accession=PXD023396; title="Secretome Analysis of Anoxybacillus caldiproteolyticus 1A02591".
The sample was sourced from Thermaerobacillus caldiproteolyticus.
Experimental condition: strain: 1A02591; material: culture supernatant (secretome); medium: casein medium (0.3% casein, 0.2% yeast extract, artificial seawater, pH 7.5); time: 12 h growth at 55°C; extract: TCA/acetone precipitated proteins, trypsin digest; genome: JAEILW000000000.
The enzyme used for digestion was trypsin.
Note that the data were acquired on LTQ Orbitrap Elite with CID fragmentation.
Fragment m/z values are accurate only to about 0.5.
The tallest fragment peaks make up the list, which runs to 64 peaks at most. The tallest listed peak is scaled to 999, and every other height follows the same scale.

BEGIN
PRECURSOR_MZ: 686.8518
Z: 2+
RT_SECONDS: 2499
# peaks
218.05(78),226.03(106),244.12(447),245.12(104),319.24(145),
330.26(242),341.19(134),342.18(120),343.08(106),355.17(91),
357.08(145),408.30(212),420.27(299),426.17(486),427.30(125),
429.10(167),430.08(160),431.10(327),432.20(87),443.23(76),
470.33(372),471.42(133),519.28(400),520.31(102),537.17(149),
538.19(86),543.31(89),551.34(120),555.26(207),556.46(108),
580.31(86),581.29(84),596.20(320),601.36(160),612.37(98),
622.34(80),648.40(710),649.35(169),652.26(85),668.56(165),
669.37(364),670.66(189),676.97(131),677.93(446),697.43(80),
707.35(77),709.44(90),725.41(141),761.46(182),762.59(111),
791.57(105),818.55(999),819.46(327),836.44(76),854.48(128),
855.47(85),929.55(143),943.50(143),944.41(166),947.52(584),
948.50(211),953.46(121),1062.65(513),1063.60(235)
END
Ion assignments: y8 818.55, y6 648.40, y9 947.52, y10 1062.65, b4 426.17, precursor-H2O++ 677.93, y5 519.28, y8 iso1 819.46, y11++ 596.20, y4 420.27, y10 iso1 1063.60, b4-H2O 408.30, y9 iso1 948.50, b5 555.26, y7 761.46, y6 iso1 649.35, b5-H2O 537.17, y3 319.24, y9-H2O 929.55, b7 725.41, b8 854.48, b4 iso1 427.30, b9 953.46, y7 iso1 762.59, y5 iso1 520.31, b6 612.37, b8 iso1 855.47, a7 697.43, y2 218.05, b7-H2O 707.35, b8-H2O 836.44
Suggested sequence: [Gln->pyro-Glu]-QAKDEGIEVTTAK, confident, 99%
Elemental formula: C58H97N15O23 | Calculated mass: 1371.6882 Da | Intensity explained: 61% | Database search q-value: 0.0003 | Source protein: Dihydrolipoyl dehydrogenase (HNR31_000918, A0A7W0BXL3) | Protein positions: 367-379 | Order taken from the database: Q1-A2, A12-K13